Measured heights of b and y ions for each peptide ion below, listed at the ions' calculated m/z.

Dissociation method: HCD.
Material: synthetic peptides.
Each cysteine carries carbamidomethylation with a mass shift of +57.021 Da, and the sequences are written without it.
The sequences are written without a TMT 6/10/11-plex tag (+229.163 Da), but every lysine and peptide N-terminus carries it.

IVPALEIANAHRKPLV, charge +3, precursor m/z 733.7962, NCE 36
> 118.086; 3 y1
> 231.170; 6 y2
> 328.223; 4 y3
> 343.254; 84 b1
> 421.295; 2 y5++
> 442.323; 85 b2
> 489.824; 7 y6++
> 525.343; 6 y7++
> 610.413; 13 b4
> 617.883; 5 y9++
> 674.425; 24 y10++
> 685.481; 14 y4
> 723.497; 11 b5
> 738.946; 5 y11++
> 757.954; 9 b12++
> 795.488; 3 y12++
> 831.007; 9 y13++
> 841.582; 6 y5
> 852.539; 26 b6
> 879.533; 100 y14++
> 929.067; 36 y15++
> 978.641; 4 y6
> 1036.660; 4 b8
> 1163.721; 5 y8
> 1234.758; 4 y9
> 1476.885; 3 y11

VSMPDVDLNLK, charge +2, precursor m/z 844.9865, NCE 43
> 329.239; 69 b1
> 376.276; 50 y1
> 416.271; 100 b2
> 489.360; 20 y2
> 547.311; 28 b3
> 603.403; 14 y3
> 716.487; 17 y4
> 759.391; 22 b5
> 831.514; 5 y5
> 858.459; 2 b6
> 930.582; 5 y6
> 973.486; 14 b7
> 1045.609; 1 y7
> 1086.570; 2 b8
> 1142.662; 5 y8
> 1200.613; 2 b9
> 1360.734; 1 y10

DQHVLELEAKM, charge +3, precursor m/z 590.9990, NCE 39
> 150.058; 2 y1
> 305.661; 100 b3++
> 345.197; 28 b1
> 355.195; 42 b4++
> 411.737; 14 b5++
> 473.256; 63 b2
> 476.258; 20 b6++
> 507.316; 18 y2
> 532.801; 2 b7++
> 578.353; 29 y3
> 610.315; 79 b3
> 707.396; 26 y4
> 709.383; 11 b4
> 820.480; 14 y5
> 822.467; 4 b5
> 949.523; 11 y6
> 951.510; 3 b6
> 1062.607; 8 y7